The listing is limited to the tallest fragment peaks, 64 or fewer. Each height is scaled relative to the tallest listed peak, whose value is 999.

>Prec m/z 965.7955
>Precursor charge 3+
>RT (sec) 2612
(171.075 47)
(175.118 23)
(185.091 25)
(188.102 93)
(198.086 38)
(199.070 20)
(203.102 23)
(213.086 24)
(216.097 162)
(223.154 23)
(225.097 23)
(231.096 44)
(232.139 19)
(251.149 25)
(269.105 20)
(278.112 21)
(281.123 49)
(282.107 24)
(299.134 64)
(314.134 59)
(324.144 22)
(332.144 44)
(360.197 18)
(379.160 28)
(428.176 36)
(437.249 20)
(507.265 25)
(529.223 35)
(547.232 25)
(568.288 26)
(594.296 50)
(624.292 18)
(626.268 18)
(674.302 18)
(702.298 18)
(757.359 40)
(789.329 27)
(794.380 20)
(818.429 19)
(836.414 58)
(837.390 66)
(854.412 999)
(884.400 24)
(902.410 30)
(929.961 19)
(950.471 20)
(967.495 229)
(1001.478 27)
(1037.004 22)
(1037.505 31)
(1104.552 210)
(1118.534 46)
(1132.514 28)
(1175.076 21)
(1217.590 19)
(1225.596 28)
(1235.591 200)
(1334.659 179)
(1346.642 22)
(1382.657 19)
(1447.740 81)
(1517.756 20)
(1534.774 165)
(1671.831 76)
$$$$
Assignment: NTTETLYNTWHSIVMHLPYSFQGR
Chance of being right: 99%
Runners-up: nothing close
Formula: C131H191N35O38S
Theoretical neutral mass: 2894.3810 Da
Mass error: -5.6 ppm
Bonds covered: 19 of 23
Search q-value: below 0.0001
Protein: Hydroxymethylglutaryl-CoA synthase (Fjoh_0678, A5FM54)
Protein positions: 256-279
Species: Flavobacterium johnsoniae
Stretches of unproven order: N1-T2, T3-E4, N8-W10
Fragment matches:
| m/z | ion |
|---|---|
| 175.118 | y1+ |
| 185.091 | internal TT-H2O |
| 188.102 | a2+ |
| 198.086 | b2-H2O+ |
| 199.070 | b2-NH3+ |
| 203.102 | internal TT |
| 213.086 | internal TE-H2O |
| 216.097 | b2+ |
| 223.154 | internal HL-CO |
| 225.097 | internal HS |
| 231.096 | internal TE |
| 232.139 | y2+ |
| 251.149 | internal HL |
| 269.105 | internal MH |
| 278.112 | internal YN |
| 299.134 | b3-H2O+ |
| 314.134 | internal TTE-H2O |
| 324.144 | internal WH |
| 332.144 | internal TTE |
| 360.197 | y3+ |
| 379.160 | internal YNT |
| 428.176 | b4-H2O+ |
| 437.249 | internal HSIV |
| 507.265 | y4+ |
| 529.223 | b5-H2O+ |
| 547.232 | b5+ |
| 594.296 | y5+ |
| 757.359 | y6+ |
| 836.414 | y14++ |
| 837.390 | y7-NH3+ |
| 854.412 | y7+ |
| 950.471 | y8-NH3+ |
| 967.495 | y8+ |
| 1037.004 | y17++ |
| 1037.505 | y17++ 13C |
| 1104.552 | y9+ |
| 1118.534 | y18++ |
| 1175.076 | y19++ |
| 1217.590 | y10-H2O+ |
| 1225.596 | y20++ |
| 1235.591 | y10+ |
| 1334.659 | y11+ |
| 1382.657 | y23-NH3++ |
| 1447.740 | y12+ |
| 1517.756 | y13-NH3+ |
| 1534.774 | y13+ |
| 1671.831 | y14+ |

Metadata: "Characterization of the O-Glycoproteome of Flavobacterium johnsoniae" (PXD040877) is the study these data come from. The biological source of the sample is Flavobacterium johnsoniae UW101. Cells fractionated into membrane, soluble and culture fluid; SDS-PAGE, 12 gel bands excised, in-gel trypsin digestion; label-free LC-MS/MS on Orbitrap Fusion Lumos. Protease for the digest: trypsin. These spectra were measured on Orbitrap Fusion Lumos.